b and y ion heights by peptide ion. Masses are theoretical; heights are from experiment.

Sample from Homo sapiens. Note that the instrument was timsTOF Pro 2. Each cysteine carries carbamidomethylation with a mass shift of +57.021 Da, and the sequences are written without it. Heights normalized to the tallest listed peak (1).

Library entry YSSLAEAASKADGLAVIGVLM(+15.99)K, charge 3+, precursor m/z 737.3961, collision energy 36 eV
294.148, 0.591 <y2>
338.135, 1.000 <b3>
407.232, 0.773 <y3>
451.219, 0.136 <b4>
506.301, 0.420 <y4>
522.256, 0.273 <b5>
563.322, 0.534 <y5>
665.892, 0.750 <y13++>
676.406, 0.568 <y6>
722.336, 0.716 <b7>
775.475, 0.432 <y7>
780.445, 1.000 <y16++>
793.373, 0.568 <b8>
844.966, 0.614 <y17++>
846.512, 0.523 <y8>
880.485, 0.466 <y18++>
937.027, 0.716 <y19++>
980.543, 0.443 <y20++>
1016.617, 0.125 <y10>
1024.059, 0.602 <y21++>
1079.537, 0.477 <b11>
1131.644, 0.534 <y11>
1202.681, 0.398 <y12>
1330.776, 0.182 <y13>
1417.808, 0.580 <y14>

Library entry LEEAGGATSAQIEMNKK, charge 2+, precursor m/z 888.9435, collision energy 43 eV
275.208, 0.824 <y2>
372.177, 1.000 <b3>
443.214, 0.784 <b4>
520.291, 0.297 <y4>
628.294, 0.865 <b7>
649.334, 0.986 <y5>
729.341, 0.716 <b8>
762.418, 0.648 <y6>
816.373, 0.986 <b9>
890.476, 0.743 <y7>
961.514, 0.514 <y8>
1015.469, 0.149 <b11>
1048.546, 0.176 <y9>
1128.553, 0.135 <b12>
1149.593, 0.554 <y10>
1220.630, 0.392 <y11>
1257.596, 0.392 <b13>
1277.652, 0.419 <y12>
1334.673, 0.297 <y13>
1534.753, 0.757 <y15>

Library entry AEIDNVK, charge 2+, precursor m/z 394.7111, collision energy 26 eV
246.181, 0.194 <y2>
360.224, 0.187 <y3>
429.198, 0.282 <b4>
475.251, 0.778 <y4>
588.335, 1.000 <y5>
642.309, 0.267 <b6>
717.378, 0.251 <y6>

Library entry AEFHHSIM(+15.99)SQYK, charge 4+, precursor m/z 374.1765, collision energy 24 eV
310.176, 0.626 <y2>
355.156, 0.504 <b6++>
485.214, 0.447 <b4>
485.216, 0.610 <b8++>
525.267, 0.708 <y4>
573.772, 1.000 <y9++>
622.273, 0.333 <b5>
672.302, 0.350 <y5>
709.305, 0.708 <b6>
822.389, 0.569 <b7>
872.418, 0.406 <y7>
969.425, 0.203 <b8>
1009.477, 0.406 <y8>

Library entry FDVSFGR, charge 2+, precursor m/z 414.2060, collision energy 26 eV
232.140, 0.175 <y2>
263.103, 0.147 <b2>
362.171, 0.116 <b3>
379.209, 0.191 <y3>
466.241, 0.597 <y4>
565.309, 1.000 <y5>
680.336, 0.666 <y6>

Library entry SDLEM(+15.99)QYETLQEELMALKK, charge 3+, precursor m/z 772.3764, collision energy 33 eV
275.208, 0.163 <y2>
316.150, 0.265 <b3>
352.230, 0.197 <y6++>
388.292, 0.178 <y3>
416.752, 0.229 <y7++>
445.193, 0.460 <b4>
459.329, 0.122 <y4>
545.302, 0.212 <y9++>
590.369, 0.221 <y5>
592.228, 0.272 <b5>
601.844, 0.314 <y10++>
652.368, 0.307 <y11++>
703.453, 0.297 <y6>
716.889, 0.421 <y12++>
720.287, 0.297 <b6>
798.421, 0.591 <y13++>
832.496, 0.360 <y7>
862.450, 0.569 <y14++>
883.350, 0.071 <b7>
935.968, 1.000 <y15++>
961.539, 0.277 <y8>
1000.489, 0.638 <y16++>
1012.393, 0.148 <b8>
1057.031, 0.255 <y17++>
1089.597, 0.375 <y9>
1113.440, 0.219 <b9>
1114.545, 0.124 <y18++>
1202.681, 0.134 <y10>
1226.525, 0.168 <b10>
1303.729, 0.129 <y11>
1354.583, 0.024 <b11>
1432.772, 0.153 <y12>